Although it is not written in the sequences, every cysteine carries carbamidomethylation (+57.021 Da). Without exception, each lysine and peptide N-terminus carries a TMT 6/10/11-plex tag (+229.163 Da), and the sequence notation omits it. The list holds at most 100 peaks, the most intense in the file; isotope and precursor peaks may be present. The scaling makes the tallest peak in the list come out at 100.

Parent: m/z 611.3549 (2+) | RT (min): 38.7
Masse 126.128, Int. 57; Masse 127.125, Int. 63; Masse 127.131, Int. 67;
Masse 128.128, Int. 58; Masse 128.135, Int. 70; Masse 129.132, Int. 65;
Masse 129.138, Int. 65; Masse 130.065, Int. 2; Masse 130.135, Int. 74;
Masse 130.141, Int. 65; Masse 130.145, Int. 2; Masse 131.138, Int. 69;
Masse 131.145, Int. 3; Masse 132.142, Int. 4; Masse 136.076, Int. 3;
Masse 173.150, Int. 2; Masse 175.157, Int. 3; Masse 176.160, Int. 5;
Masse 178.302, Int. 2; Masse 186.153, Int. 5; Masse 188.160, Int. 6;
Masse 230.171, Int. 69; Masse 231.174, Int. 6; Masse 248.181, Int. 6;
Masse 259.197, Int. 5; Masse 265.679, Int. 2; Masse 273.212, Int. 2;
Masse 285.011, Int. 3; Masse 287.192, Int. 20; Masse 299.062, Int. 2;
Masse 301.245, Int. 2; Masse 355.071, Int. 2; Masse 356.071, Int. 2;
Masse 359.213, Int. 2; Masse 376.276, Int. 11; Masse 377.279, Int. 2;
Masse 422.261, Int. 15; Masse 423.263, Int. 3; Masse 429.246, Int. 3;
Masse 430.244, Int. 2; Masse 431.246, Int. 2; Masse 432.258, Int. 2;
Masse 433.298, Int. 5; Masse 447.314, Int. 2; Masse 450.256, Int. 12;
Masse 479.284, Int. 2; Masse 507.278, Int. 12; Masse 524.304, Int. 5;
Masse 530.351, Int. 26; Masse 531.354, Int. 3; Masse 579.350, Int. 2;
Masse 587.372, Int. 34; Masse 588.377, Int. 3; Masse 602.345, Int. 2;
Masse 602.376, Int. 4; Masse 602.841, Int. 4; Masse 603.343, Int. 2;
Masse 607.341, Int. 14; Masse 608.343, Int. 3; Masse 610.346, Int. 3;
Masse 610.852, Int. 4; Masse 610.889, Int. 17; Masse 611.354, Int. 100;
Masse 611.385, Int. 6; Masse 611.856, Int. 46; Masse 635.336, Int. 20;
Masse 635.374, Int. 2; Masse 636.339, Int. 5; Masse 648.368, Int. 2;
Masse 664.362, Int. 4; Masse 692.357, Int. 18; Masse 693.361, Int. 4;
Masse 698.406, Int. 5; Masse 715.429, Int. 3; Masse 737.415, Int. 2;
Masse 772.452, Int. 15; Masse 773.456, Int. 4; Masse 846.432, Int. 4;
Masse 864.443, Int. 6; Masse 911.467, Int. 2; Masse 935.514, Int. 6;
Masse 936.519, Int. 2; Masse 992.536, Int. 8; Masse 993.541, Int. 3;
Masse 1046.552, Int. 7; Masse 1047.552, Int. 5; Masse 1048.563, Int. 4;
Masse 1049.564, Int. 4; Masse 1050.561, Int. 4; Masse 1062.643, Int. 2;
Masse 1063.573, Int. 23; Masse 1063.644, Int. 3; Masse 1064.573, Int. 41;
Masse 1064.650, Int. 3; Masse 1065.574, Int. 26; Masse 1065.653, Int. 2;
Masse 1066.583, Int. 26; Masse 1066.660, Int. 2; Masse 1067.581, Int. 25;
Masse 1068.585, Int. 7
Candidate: GYGQGPGK
How sure: almost certain
Elemental formula: C49[13C]8H90N12[15N]2O15; Precursor mass error: +2.7 ppm; Explained intensity: 79%; Bond coverage: 7 of 7; Observed mass: 1220.695 Da
Interpreted peaks:
376.276  y1
433.298  y2
530.351  y3
587.372  y4
715.429  y5
772.452  y6
935.514  y7
287.192  b1
450.256  b2
507.278  b3
635.336  b4
692.357  b5
846.432  b7
698.406  y5-NH3
259.197  a1
422.261  a2
479.284  a3
607.341  a4
664.362  a5
602.345  parent-H2O++
602.841  parent-NH3++
611.354  parent++
136.076  imm(Y)
230.171  tag ion
126.128  tag reporter
127.125  tag reporter
127.131  tag reporter
128.128  tag reporter
128.135  tag reporter
129.132  tag reporter
129.138  tag reporter
130.135  tag reporter
130.141  tag reporter
130.145  tag reporter
131.138  tag reporter
131.145  tag reporter
132.142  tag reporter isotope
231.174  tag ion isotope
377.279  y1 isotope
423.263  a2 isotope
531.354  y3 isotope
588.377  y4 isotope
603.343  parent-NH3++ isotope
608.343  a4 isotope
611.856  parent++ isotope
636.339  b4 isotope
693.361  b5 isotope
773.456  y6 isotope
936.519  y7 isotope

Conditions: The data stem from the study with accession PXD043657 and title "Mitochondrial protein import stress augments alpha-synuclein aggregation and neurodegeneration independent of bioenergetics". Source species: Mus musculus. Mouse model of Parkinson disease expressing A53T alpha-synuclein was compared with the same model carrying a mild mitochondrial protein import clogger (Ant1 mutant). Detergent-insoluble fractions of spinal cord were analysed by TMT proteomics to find co-aggregating mitochondrial proteins. Sample details: material: spinal cord, Triton X-100 insoluble fraction; extract: 0.5% Triton X-100 insoluble fraction. The proteins had been digested by trypsin. Instrument: Orbitrap Fusion Lumos.